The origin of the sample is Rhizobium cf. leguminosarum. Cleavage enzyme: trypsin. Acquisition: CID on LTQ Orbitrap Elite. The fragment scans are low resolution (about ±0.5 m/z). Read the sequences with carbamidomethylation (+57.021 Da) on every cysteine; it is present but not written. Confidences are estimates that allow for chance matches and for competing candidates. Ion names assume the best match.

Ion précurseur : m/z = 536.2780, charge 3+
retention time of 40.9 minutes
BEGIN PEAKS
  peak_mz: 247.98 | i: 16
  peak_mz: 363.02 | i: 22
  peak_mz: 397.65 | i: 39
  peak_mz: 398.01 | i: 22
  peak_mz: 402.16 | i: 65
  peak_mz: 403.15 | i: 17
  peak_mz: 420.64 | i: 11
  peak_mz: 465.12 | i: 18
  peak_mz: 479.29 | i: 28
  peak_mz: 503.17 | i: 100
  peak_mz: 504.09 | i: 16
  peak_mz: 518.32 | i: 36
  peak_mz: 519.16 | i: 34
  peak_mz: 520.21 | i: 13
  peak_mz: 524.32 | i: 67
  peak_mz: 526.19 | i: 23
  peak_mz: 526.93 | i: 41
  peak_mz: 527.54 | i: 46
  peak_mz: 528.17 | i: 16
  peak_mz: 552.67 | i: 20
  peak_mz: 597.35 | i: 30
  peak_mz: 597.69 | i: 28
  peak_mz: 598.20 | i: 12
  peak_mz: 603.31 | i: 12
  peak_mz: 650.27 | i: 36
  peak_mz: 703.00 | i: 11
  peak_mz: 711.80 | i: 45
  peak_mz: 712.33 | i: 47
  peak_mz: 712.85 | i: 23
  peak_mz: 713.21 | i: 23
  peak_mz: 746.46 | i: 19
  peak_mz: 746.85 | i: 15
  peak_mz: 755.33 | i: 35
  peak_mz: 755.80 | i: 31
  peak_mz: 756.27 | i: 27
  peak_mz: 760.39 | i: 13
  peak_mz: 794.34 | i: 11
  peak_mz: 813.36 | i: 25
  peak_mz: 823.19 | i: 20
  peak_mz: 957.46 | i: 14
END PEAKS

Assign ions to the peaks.
397.65 = b8^2, 402.16 = y4, 403.15 = y4+i, 465.12 = y8^2, 479.29 = b9^2, 503.17 = y5, 504.09 = y5+i, 552.67 = b10^2, 597.35 = y11^2, 603.31 = b11^2, 650.27 = y6, 703.00 = y13-H2O^2, 712.33 = y13^2, 746.46 = y14-H2O^2, 755.33 = y14^2, 794.34 = b8, 813.36 = y7, 957.46 = b9

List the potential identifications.
PSTKPPADYFTGAVR [very high]

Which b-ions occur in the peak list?
b8, b9, b10 and b11.

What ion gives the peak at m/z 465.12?
The ion y8^2 gives the peak at m/z 465.12; it corresponds to the last 8 residues (DYFTGAVR), charge 2+.